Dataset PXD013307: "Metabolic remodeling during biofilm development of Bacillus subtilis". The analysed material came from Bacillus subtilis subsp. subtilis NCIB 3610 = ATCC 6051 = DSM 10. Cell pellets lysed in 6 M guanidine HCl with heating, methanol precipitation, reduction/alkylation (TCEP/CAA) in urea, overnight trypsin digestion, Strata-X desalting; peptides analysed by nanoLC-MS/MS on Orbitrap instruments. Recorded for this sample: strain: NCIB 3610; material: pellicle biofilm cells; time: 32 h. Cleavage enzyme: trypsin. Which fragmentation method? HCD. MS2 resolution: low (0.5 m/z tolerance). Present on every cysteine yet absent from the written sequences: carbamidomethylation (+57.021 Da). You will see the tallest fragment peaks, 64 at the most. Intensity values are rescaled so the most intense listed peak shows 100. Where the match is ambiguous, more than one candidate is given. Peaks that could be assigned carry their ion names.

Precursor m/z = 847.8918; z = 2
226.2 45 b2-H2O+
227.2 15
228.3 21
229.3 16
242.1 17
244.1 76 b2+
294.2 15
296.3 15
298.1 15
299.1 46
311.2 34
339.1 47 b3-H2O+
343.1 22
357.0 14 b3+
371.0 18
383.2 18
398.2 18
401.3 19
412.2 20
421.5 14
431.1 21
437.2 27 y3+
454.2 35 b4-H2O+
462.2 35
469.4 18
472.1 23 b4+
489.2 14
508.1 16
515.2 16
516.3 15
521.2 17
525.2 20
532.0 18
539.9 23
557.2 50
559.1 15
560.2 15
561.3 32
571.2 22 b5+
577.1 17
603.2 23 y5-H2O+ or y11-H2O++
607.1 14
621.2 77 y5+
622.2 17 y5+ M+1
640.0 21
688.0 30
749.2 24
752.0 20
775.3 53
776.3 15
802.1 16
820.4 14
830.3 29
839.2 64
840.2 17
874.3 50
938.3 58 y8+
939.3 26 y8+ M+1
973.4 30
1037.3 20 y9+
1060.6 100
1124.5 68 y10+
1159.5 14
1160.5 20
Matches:
#1 ENIDVSVVSMPSM[+15.9949]DR: 99%
Mods: oxidation on M13
Chemical formula: C68H115N19O27S2
Precursor mass error: +2.3 ppm
Backbone bonds with an ion: 8 of 14
From protein: Transketolase (tkt, P45694)
Position in protein: 576-590
Measured neutral mass: 1693.769 Da